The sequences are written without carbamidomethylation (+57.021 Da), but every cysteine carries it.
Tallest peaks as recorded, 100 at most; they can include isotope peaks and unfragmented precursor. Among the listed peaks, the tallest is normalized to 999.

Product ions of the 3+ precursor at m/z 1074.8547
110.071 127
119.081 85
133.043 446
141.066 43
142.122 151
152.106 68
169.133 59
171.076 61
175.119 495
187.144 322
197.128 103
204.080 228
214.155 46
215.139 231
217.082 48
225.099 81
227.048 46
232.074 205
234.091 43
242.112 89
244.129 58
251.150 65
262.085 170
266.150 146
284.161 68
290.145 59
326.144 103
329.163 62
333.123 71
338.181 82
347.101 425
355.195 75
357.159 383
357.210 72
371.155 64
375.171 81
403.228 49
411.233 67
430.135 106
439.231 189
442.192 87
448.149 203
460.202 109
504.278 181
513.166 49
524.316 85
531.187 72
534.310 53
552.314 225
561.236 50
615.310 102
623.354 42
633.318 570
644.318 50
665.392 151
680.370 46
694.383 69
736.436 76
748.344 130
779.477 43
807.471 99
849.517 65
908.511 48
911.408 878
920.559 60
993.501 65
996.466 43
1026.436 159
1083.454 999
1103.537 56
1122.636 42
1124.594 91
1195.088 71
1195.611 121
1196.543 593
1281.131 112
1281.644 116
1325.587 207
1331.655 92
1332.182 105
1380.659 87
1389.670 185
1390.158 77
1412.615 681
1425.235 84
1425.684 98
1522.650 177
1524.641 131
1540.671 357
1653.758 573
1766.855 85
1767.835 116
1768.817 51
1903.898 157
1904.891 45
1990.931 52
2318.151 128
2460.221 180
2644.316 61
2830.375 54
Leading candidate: LTCADTTAALLTSHLLQSEIGDYDETLDR - 99%
Monoisotopic mass: 3221.5398 Da
Cleavages seen: 24 of 28
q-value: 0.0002
Annotated peaks:
* 110.071 = imm. H
* 133.043 = imm. C(cam)
* 175.119 = y1
* 187.144 = a2
* 197.128 = b2-H2O
* 204.080 = internal-CA-CO
* 215.139 = b2
* 217.082 = internal-DT
* 225.099 = internal-SH
* 232.074 = internal-CA
* 234.091 = internal-TC-CO
* 244.129 = y4-NH3++
* 251.150 = internal-HL
* 262.085 = internal-TC
* 290.145 = y2
* 326.144 = internal-TSH
* 333.123 = internal-TCA
* 338.181 = internal-SHL
* 347.101 = internal-CAD
* 357.159 = b3-H2O
* 357.210 = internal-TAAL
* 375.171 = b3
* 403.228 = y3
* 439.231 = internal-LTSH
* 448.149 = internal-TCAD
* 504.278 = y4
* 561.236 = b5
* 615.310 = y5-H2O
* 633.318 = y5
* 748.344 = y6
* 911.408 = y7
* 1026.436 = y8
* 1083.454 = y9
* 1195.088 = y21++
* 1196.543 = y10
* 1281.131 = y23++
* 1281.644 = y23++ iso1
* 1325.587 = y11
* 1331.655 = y24++
* 1380.659 = y25-NH3++
* 1412.615 = y12
* 1522.650 = y13-H2O
* 1540.671 = y13
* 1653.758 = y14
* 1766.855 = y15
* 1903.898 = y16
* 1904.891 = y16 iso1
* 1990.931 = y17
* 2318.151 = y20
* 2460.221 = y22
* 2644.316 = y24-H2O
* 2830.375 = y26-H2O

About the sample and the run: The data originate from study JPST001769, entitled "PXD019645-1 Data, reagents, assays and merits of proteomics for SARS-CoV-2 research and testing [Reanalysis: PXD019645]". The data also served to build spectral libraries for DIA and PRM assays of SARS-CoV-2 proteins. Digested with trypsin. Mass spectrometer used: Orbitrap Fusion Lumos.